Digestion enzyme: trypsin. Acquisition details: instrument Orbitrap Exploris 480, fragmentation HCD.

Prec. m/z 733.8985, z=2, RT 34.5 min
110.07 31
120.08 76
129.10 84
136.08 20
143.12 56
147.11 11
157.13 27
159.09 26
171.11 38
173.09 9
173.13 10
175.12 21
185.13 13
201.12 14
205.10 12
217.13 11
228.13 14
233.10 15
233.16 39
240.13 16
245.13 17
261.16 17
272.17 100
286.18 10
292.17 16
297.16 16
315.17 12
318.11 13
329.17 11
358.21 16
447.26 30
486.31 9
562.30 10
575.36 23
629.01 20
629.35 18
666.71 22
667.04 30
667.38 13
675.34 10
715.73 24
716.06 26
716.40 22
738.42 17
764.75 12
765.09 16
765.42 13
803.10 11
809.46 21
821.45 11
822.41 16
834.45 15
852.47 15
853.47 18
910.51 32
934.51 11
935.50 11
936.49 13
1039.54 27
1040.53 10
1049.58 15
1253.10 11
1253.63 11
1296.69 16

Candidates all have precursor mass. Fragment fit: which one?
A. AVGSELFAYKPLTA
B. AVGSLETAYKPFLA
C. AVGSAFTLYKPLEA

AVGSLETAYKPFLA, labeled B. b and y ions with a match: 5 for A, 10 for B and 5 for C.

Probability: 0.99
What each peak is:
447.26	y4
575.36	y5 +K
738.42	y6 +Y
809.46	y7 +A
910.51	y8 +T
1039.54	y9 +E
1296.69	y12 +GSL
171.11	b2 +AV
228.13	b3 +G
315.17	b4 +S
185.13	y2-18
297.16	b4-18
143.12	a2
358.21	internal PFL
120.08	immonium F
136.08	immonium Y